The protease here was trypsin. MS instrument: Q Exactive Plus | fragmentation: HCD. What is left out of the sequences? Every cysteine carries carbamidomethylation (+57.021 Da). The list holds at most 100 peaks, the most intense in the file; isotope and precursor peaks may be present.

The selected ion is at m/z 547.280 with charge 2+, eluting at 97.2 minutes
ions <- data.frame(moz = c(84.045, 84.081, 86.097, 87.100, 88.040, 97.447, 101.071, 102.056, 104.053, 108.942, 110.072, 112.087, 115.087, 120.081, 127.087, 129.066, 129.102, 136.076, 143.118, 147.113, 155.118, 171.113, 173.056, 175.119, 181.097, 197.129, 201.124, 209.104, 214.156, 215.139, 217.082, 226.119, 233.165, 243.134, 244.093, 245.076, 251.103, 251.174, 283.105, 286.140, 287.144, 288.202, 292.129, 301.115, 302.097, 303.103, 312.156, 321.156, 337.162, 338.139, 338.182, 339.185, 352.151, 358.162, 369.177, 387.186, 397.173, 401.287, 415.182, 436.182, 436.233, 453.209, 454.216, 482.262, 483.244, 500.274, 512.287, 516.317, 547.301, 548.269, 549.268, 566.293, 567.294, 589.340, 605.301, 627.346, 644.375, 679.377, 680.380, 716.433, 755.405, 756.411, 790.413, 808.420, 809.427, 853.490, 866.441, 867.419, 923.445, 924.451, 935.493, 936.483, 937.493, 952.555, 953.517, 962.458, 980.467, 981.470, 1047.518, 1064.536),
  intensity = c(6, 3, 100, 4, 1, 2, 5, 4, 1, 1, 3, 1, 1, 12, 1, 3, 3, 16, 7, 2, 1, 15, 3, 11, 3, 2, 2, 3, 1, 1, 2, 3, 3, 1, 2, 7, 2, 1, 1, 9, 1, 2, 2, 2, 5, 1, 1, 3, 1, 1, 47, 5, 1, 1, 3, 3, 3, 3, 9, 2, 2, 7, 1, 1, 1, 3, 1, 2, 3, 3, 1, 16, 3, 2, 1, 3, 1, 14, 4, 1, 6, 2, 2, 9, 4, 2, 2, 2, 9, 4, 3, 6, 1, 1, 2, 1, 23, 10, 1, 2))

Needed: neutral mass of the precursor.
By the relation M = (m/z − 1.00728) × 2, M is 1092.545 Da.

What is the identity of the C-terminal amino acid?
Arginine, written R.

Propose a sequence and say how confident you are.
LGDEILDYR (prob. 99%)

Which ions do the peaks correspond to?
84.05 imm E-H2O, 86.10 imm L/I, 87.10 imm L/I iso1, 88.04 imm D, 102.06 imm E, 112.09 imm R-NH3, 136.08 imm Y, 143.12 a2, 171.11 b2, 173.06 internal GD, 175.12 y1, 215.14 internal EI-CO, 217.08 internal DE-CO, 243.13 internal EI, 245.08 internal DE, 286.14 b3, 287.14 b3 iso1, 302.10 internal GDE, 303.10 internal GDE iso1, 321.16 y2-NH3, 338.18 y2, 339.19 y2 iso1, 358.16 internal DEI, 387.19 a4, 397.17 b4-H2O, 415.18 b4, 436.18 y3-NH3, 453.21 y3, 454.22 y3 iso1, 566.29 y4, 567.29 y4 iso1, 679.38 y5, 680.38 y5 iso1, 790.41 y6-H2O, 808.42 y6, 809.43 y6 iso1, 923.45 y7, 924.45 y7 iso1, 962.46 y8-H2O, 980.47 y8, 981.47 y8 iso1
Likely also present: FLSDPQVHTVLVER, 3+, precursor 547.30. Ions: 516.32 y4, 716.43 y6, 853.49 y7, 952.56 y8